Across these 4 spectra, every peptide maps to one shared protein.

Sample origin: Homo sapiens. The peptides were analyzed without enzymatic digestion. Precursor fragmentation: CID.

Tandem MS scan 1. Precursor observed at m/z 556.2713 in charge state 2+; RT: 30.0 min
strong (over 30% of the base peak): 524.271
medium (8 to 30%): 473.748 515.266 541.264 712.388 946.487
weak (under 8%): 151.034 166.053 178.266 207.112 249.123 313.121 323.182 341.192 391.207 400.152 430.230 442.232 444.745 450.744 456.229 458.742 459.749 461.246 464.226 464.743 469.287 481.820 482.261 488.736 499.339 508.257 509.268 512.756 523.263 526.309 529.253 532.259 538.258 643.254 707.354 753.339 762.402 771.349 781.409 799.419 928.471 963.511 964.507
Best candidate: SPRKGWSFM(+15.99)
Assignment confidence: confident
Interpreted peaks: p-CH4SO++ at 524.27, b8++ at 473.75, b6 at 712.39, b8 at 946.49, y6 at 771.35, b7-H2O at 781.41, y2 at 313.12, b3-H2O at 323.18, b7 at 799.42, b8-H2O++ at 464.74, b4 at 469.29, y7++ at 464.23, y1 at 166.05, b5 at 526.31, y3 at 400.15, b3 at 341.19, y8++ at 512.76, y2-CH4SO at 249.12, y6-CH4SO at 707.35, y5 at 643.25, y6-H2O at 753.34, b8-H2O at 928.47, b7-H2O++ at 391.21

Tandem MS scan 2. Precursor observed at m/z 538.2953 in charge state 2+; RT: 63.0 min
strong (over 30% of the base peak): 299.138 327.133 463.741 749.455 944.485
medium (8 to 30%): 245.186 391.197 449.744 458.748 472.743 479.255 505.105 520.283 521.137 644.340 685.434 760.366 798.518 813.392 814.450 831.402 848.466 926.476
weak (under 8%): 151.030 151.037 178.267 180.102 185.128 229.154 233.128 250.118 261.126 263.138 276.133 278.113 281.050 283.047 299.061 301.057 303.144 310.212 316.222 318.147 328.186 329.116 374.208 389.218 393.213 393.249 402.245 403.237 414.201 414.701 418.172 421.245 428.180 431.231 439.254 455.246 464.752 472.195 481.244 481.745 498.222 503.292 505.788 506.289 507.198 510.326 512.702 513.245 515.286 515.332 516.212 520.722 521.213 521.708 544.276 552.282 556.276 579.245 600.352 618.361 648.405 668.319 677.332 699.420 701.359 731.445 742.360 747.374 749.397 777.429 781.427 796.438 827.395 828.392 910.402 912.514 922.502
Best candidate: YYTKGFALL
Assignment confidence: confident
Interpreted peaks: y7 at 749.46, a2 at 299.14, b8 at 944.49, b8-H2O++ at 463.74, b2 at 327.13, b8++ at 472.74, b8-H2O at 926.48, b7 at 831.40, b7-H2O at 813.39, b6 at 760.37, y2 at 245.19, y6 at 648.41, b3 at 428.18, y7-H2O at 731.45, internal YTK at 393.21, b4 at 556.28, y8 at 912.51, internal GFAL at 389.22, y3 at 316.22, b6-H2O at 742.36, internal GFA at 276.13, internal AL at 185.13

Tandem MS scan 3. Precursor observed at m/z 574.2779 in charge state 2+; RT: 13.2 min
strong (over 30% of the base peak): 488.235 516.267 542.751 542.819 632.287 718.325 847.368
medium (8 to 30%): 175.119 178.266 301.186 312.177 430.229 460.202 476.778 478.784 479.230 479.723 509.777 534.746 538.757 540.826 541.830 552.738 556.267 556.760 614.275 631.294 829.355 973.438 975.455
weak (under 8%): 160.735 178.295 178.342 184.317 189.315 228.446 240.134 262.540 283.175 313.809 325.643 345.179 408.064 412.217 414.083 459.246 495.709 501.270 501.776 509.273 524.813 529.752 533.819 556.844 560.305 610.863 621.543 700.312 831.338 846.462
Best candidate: ATKESDGFHR
Assignment confidence: confident
Interpreted peaks: y4 at 516.27, y8++ at 488.24, y7 at 847.37, y6 at 718.33, b6 at 632.29, y7-H2O at 829.36, y9++ at 538.76, y5 at 631.29, y8-H2O++ at 479.23, b9 at 973.44, b4 at 430.23, y8-NH3++ at 479.72, y2 at 312.18, b6-H2O at 614.28, y8 at 975.46, y1 at 175.12, b3 at 301.19, internal KESD at 460.20, b4-H2O at 412.22, y3 at 459.25, y6-H2O at 700.31, y9-H2O++ at 529.75, internal KES at 345.18, b3-H2O at 283.18

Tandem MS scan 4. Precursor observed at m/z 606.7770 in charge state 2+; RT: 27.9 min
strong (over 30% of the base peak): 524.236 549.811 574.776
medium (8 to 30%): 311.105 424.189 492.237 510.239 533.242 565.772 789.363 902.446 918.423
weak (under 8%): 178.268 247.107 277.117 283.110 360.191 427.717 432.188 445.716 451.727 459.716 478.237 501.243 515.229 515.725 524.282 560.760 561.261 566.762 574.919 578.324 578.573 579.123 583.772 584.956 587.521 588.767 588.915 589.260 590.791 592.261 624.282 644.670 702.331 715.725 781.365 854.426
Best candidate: M(+15.99)YISNRHEF
Assignment confidence: confident
Interpreted peaks: p-CH4SO++ at 574.78, b8++ at 524.24, y6 at 789.36, y7 at 902.45, b3 at 424.19, b2 at 311.11, b7 at 918.42, b7++ at 459.72, a2 at 283.11, y2-H2O at 277.12, y5 at 702.33, b8-NH3++ at 515.73, y7++ at 451.73, b6 at 781.37, b3-CH4SO at 360.19, y3 at 432.19, b7-CH4SO at 854.43, b8-H2O++ at 515.23, b2-CH4SO at 247.11

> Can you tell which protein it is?
Procollagen-lysine,2-oxoglutarate 5-dioxygenase 2 (PLOD2, O00469).

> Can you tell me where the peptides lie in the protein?
ATKESDGFHR (45-54), MYISNRHEF (504-512), YYTKGFALL (641-649), SPRKGWSFM (701-709).

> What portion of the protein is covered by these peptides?
That is 37 of 737 residues, so 5%.